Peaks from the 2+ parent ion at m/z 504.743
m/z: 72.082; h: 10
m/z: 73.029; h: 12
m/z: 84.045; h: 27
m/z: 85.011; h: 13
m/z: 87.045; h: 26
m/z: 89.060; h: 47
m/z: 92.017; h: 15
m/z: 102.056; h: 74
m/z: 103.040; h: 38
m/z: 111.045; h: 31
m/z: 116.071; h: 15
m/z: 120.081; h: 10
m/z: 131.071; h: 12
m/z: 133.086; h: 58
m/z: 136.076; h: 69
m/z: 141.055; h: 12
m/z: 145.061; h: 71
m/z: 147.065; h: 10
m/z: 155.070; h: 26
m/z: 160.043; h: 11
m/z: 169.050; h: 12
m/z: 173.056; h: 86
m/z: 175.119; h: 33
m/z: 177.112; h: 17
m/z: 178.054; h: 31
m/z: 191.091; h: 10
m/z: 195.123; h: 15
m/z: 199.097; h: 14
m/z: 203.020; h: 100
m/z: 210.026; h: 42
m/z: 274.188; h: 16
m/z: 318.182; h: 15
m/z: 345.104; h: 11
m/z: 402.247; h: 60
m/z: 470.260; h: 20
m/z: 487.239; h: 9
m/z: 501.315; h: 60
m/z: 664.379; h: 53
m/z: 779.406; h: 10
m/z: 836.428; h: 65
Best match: (carb)-EGDYVQVR
Confidence: 90%
Chemical formula: C42H65N13O16
Cleavages seen: 7 of 7
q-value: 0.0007
Observed mass: 1007.471 Da
Peak annotations: 72.082 is imm. V | 84.045 is imm. E-H2O | 102.056 is imm. E | 136.076 is imm. Y | 145.061 is a1+ | 173.056 is b1+ | 175.119 is y1+ | 274.188 is y2+ | 345.104 is b3+ | 402.247 is y3+ | 501.315 is y4+ | 664.379 is y5+ | 779.406 is y6+ | 836.428 is y7+

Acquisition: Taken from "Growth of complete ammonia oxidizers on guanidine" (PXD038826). Organism: Candidatus Nitrospira inopinata. The proteins were cleaved with trypsin. Instrument: Q Exactive HF; fragmentation: HCD.